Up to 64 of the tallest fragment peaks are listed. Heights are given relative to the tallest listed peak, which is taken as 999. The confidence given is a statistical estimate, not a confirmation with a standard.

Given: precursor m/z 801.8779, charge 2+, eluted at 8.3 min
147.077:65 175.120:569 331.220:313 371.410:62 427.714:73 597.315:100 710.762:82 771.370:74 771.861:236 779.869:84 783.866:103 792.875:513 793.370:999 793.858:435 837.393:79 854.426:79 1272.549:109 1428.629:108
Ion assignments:
y1: 175.120
y2: 331.220
y4: 597.315
y6: 854.426
b12: 1272.549
b13: 1428.629
y6-NH3: 837.393
a2: 147.077
prec-H2O²⁺: 792.875
prec-NH3²⁺: 793.370
Likeliest peptide: SSGSTSLEQEHERR
Certainty: 90%
Also possible: -
Modifications: none | Chemical formula: C62H103N23O27 | Error: +1.2 ppm | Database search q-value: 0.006 | From protein: ABC transporter ATP-binding protein (FRAAL1581, Q0RQD9) | Position in protein: 166-179

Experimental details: The sample was sourced from Frankia alni ACN14a. Sample details: strain: ACN14a. Proteolysis was carried out with trypsin. Acquisition instrument: Q Exactive.